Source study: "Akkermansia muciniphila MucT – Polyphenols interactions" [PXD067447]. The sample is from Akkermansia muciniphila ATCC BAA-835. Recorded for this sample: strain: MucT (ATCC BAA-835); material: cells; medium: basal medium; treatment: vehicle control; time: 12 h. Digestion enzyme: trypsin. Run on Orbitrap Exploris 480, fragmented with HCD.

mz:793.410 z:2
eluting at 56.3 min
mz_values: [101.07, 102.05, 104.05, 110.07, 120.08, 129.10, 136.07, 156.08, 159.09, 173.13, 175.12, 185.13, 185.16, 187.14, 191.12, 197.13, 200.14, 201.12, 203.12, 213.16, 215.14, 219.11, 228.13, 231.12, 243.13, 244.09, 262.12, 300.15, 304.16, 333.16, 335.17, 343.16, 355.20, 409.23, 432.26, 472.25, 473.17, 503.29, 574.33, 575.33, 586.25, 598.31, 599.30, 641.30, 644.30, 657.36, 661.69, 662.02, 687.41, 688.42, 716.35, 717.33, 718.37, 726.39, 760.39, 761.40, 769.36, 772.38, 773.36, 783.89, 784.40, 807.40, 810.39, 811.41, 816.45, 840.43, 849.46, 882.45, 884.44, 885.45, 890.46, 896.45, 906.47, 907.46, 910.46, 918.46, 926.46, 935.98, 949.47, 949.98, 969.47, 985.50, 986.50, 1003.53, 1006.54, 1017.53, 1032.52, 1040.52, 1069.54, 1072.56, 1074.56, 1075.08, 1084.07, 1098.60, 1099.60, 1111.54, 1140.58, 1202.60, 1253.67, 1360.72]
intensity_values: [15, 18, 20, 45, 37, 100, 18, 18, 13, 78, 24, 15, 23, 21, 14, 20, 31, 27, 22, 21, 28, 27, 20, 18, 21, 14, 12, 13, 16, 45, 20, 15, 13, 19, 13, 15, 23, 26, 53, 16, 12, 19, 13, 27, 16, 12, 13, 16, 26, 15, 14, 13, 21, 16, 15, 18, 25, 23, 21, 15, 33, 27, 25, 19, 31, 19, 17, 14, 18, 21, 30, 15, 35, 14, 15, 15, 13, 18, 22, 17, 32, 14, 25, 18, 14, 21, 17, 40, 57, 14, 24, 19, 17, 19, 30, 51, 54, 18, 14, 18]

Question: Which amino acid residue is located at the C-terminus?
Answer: Lysine, K.

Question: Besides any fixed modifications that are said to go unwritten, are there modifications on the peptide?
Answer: No, none.

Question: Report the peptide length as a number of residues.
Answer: 14 amino acid residues.

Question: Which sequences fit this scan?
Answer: AFNLAYVMDLIGMK, confident, 99%

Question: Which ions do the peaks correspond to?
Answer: imm M = 104.05 | imm F = 120.08 | y1-H2O = 129.10 | imm Y = 136.07 | a2 = 191.12 | b2 = 219.11 | b3 = 333.16 | y3 = 335.17 | b7-H2O = 761.40 | precursor-H2O++ = 784.40 | y7 = 807.40 | y8 = 906.47 | b8 = 910.46 | y9 = 1069.54 | y10 = 1140.58 | y11 = 1253.67

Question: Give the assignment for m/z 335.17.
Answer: m/z 335.17 is identified as y3, representing the last 3 residues (GMK), charge 1+.